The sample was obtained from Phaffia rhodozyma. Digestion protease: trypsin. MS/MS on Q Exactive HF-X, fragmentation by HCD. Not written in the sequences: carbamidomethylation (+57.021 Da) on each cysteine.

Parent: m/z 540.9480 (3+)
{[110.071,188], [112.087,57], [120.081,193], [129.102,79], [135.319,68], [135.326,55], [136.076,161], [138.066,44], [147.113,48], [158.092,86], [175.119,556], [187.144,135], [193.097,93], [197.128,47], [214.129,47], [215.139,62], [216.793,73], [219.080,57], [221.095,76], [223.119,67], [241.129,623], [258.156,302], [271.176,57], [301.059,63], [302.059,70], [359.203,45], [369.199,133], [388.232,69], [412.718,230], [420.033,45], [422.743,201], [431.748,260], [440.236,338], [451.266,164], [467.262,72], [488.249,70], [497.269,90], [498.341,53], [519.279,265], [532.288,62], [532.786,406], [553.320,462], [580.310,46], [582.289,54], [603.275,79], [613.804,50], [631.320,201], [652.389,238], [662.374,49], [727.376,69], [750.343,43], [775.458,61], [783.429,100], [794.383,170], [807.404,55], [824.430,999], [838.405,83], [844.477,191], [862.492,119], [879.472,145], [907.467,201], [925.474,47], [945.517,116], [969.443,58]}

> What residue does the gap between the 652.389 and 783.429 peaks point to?
The separation is 131.040, consistent with methionine (M) at residue mass 131.040.

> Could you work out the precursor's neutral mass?
Applying (m/z − 1.00728) × 3 yields 1619.822 Da.

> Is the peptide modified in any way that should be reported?
Yes. To report: cyclisation to pyroglutamate on the N-terminus and a diglycine remnant of ubiquitin on K3.

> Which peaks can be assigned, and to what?
175.119 y1 +R, 369.199 y3 +GH, 440.236 y4 +A, 553.320 y5 +I, 652.389 y6 +V, 783.429 y7 +M, 467.262 b3 +(pyro)-QLK(gg), 582.289 b4 +D, 838.405 b6 +QQ, 969.443 b7 +M, 158.092 y1-17, 197.128 a2, 110.071 Imm-H, 112.087 Imm-R-17

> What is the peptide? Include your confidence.
(pyro)-QLK(gg)DQQMVIAGHR
How sure: 0.99

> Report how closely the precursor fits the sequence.
The theoretical m/z is 540.9473, which gives an error of +1.2 ppm.